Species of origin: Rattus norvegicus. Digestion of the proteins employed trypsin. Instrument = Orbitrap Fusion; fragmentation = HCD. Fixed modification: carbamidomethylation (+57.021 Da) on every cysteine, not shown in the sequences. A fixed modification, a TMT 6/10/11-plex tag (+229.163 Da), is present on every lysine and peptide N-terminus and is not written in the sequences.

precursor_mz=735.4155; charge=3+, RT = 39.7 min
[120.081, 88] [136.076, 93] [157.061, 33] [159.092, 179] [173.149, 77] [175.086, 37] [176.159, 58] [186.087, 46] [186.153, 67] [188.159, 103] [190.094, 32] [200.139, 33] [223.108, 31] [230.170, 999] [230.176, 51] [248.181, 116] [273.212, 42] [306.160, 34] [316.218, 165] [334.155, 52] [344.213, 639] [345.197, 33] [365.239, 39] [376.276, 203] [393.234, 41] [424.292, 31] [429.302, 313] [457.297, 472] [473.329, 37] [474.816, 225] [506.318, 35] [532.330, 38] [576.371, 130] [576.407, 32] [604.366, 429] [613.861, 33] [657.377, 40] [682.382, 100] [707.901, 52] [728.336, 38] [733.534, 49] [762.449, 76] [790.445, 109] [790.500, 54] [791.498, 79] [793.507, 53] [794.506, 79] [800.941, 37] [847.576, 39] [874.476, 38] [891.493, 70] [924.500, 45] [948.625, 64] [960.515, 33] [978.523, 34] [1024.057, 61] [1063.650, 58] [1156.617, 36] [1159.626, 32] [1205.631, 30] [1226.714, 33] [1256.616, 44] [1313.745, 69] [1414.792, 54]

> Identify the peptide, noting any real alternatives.
NLFWTSYDTNKK, near certain

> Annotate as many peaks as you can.
230.170	whole tag
344.213	b1
457.297	b2
604.366	b3
429.302	a2
474.816	y4²⁺
376.276	y1
159.092	W immonium
316.218	a1
576.371	a3
790.445	b4
136.076	Y immonium
120.081	F immonium
762.449	a4
891.493	b5
1313.745	y7
948.625	y4
1063.650	y5
1414.792	y8
707.901	y8²⁺
334.155	internal-FW
733.534	y2
1256.616	b8
657.377	y7²⁺
847.576	y3
874.476	y10²⁺
532.330	y5²⁺
800.941	y9²⁺
978.523	b6
306.160	internal-FW-CO
1226.714	y6
960.515	b6-H2O
613.861	y6²⁺
424.292	y3²⁺

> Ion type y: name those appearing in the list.
y1, y2, y3, y4, y5, y6, y7, y8, y9 and y10.

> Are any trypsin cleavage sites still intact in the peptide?
1, C-terminal to K11.